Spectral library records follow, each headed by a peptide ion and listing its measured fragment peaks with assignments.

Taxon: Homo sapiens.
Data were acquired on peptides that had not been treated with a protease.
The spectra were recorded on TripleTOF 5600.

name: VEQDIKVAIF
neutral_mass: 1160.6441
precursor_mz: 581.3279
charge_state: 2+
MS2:
166.088[100%](y1) 229.119[98%](b2) 201.122[97%](a2) 201.127[94%] 129.100[92%] 72.084[84%] 86.098[67%](imm(L/I)) 84.083[64%](imm(K-NH3))
883.494[49%](b8) 203.108[47%] 120.083[46%] 1161.566[42%] 472.204[37%](b4) 567.316[36%] 412.291[36%](int(IKVA)) 244.094[35%]
915.530[33%](y8-H2O) 916.506[32%](y8-NH3) 357.172[32%](b3) 883.524[29%] 1425.746[28%] 240.094[26%] 1498.955[26%] 468.206[25%]
655.381[25%] 1501.807[24%] 1675.946[24%] 1077.593[24%] 1641.985[24%] 577.361[23%](y5) 84.090[23%] 768.457[23%]
120.079[23%](imm(F)) 933.550[22%](y8) 805.452[22%] 1479.912[22%] 785.410[21%] 183.113[21%] 457.210[21%] 412.304[20%]
539.277[20%] 1161.609[20%] 655.370[20%] 883.511[19%] 855.489[19%](a8) 850.482[19%] 641.403[19%] 84.044[19%](imm(E-H2O))
805.508[19%](y7) 883.502[19%] 1113.565[19%] 584.343[19%] 637.361[19%] 567.341[18%] 1651.899[18%] 640.400[18%]
722.464[18%] 1029.554[17%] 485.298[17%] 969.535[17%] 412.284[17%] 943.443[17%] 393.321[17%] 1311.568[16%]
Chance of being right: 0.99

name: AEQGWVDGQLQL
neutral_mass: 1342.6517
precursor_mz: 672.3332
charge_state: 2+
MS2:
242.151[100%](y2-H2O) 86.098[47%](imm(L/I)) 301.111[44%](int(DGQ)) 572.238[36%](b5) 243.132[31%](y2-NH3) 201.088[30%](b2) 197.127[26%] 186.087[26%]
101.074[26%](imm(Q)) 414.196[25%](int(DGQL)) 84.047[24%](imm(E-H2O)) 971.428[21%](b9) 544.241[19%] 329.150[17%](b3) 317.183[17%] 709.267[15%]
373.250[14%](y3) 260.155[13%](y2) 243.150[13%](y2-H2O iso1) 400.177[13%] 426.212[12%] 369.170[12%] 343.175[11%](int(GWV)) 513.262[11%]
709.301[11%] 173.096[11%](a2) 470.206[11%] 1049.442[10%] 386.171[10%](b4) 429.204[10%] 315.141[9%] 772.417[9%](y7)
283.103[9%] 743.331[9%] 1343.617[9%] 299.167[9%] 586.276[9%] 572.258[8%] 772.436[8%] 400.193[8%]
1051.460[8%] 225.123[8%] 685.240[8%] 527.221[8%] 971.412[8%] 542.250[8%] 525.258[7%] 860.362[7%]
372.184[7%] 440.224[7%] 261.234[7%] 258.115[7%] 484.190[7%] 643.315[7%] 329.139[7%] 1047.506[7%]
624.307[6%] 554.218[6%] 554.236[6%](b5-H2O) 874.379[6%] 438.176[6%] 623.332[6%] 843.390[6%](b8) 825.353[6%](b8-H2O)
Chance of being right: 0.99

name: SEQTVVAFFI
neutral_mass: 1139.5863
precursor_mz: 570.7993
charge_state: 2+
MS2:
120.082[100%](imm(F)) 279.170[52%](y2) 86.099[22%](imm(L/I)) 527.245[18%](b5-H2O) 132.104[15%](y1) 428.175[15%](b4-H2O) 279.180[14%] 446.186[14%](b4)
212.103[13%](int(QT-H2O)) 428.183[12%] 219.112[11%](int(AF)) 345.142[9%](b3) 545.261[9%](b5) 217.082[9%](b2) 862.419[9%](b8) 715.350[8%]
862.409[8%] 844.426[8%] 527.235[8%] 189.085[8%](a2) 797.356[8%] 191.120[7%](int(AF-CO)) 715.368[7%](b7) 267.146[7%]
1096.391[6%] 844.417[6%](b8-H2O) 101.072[6%](imm(Q)) 230.114[6%](int(QT)) 745.351[6%] 715.383[6%] 267.154[6%](int(FF-CO)) 318.179[6%](int(VAF))
1078.398[6%] 295.145[6%](int(FF)) 745.342[5%] 1033.493[5%] 426.241[5%](y3) 366.183[5%](int(AFF)) 233.164[5%] 345.134[5%]
201.126[5%](int(TV)) 266.144[5%] 499.250[5%] 644.332[5%](b6) 527.261[5%] 697.349[5%](b7-H2O) 411.224[4%] 295.152[4%]
819.318[4%] 527.273[4%] 171.075[4%] 428.165[4%] 1078.425[4%] 509.242[4%] 189.094[4%] 311.173[4%]
745.332[4%] 598.282[4%] 428.252[4%](int(QTVV)) 411.151[4%] 371.225[3%](int(TVVA)) 399.203[3%] 715.337[3%] 545.240[3%]
Chance of being right: 0.99

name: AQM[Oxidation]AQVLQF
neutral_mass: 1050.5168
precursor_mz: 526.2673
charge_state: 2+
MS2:
276.134[100%](y2-H2O) 347.138[90%](b3) 645.301[81%](b6) 86.099[65%](imm(L/I)) 166.086[65%](y1) 546.235[58%](b5) 277.121[53%](y2-NH3) 645.288[41%]
645.319[38%] 101.073[33%](imm(Q)) 294.145[30%](y2) 219.080[27%](int(M[Oxidation]A)) 367.139[26%] 446.206[25%](int(M[Oxidation]AQV)) 200.104[24%](b2) 120.083[23%](imm(F))
758.376[22%] 72.084[22%] 84.047[20%](imm(Q-NH3)) 1051.478[19%] 886.441[19%](b8) 418.170[17%](b4) 242.144[16%] 581.302[16%](b6-CH4SO)
236.107[15%] 418.190[15%] 231.111[15%] 617.318[14%](y5-NH3) 628.304[14%] 758.397[14%](b7) 758.406[14%] 283.137[14%](b3-CH4SO)
1051.571[13%] 1033.473[13%] 231.121[12%] 1387.791[12%] 758.362[12%] 546.248[12%] 581.313[11%] 1737.804[11%]
458.173[11%] 1051.425[11%] 365.165[11%] 436.209[10%] 659.196[9%] 757.433[9%] 557.216[9%] 517.150[9%]
435.199[8%] 341.216[8%](int(QVL)) 390.193[8%] 627.285[8%](b6-H2O) 741.353[8%](b7-NH3) 329.122[8%](b3-H2O) 546.262[8%] 618.329[7%](y5-NH3 iso1)
559.291[7%] 557.230[7%] 476.208[7%] 500.208[7%] 446.223[7%] 1331.735[7%] 401.154[6%](b4-NH3) 131.119[6%]
Chance of being right: 0.99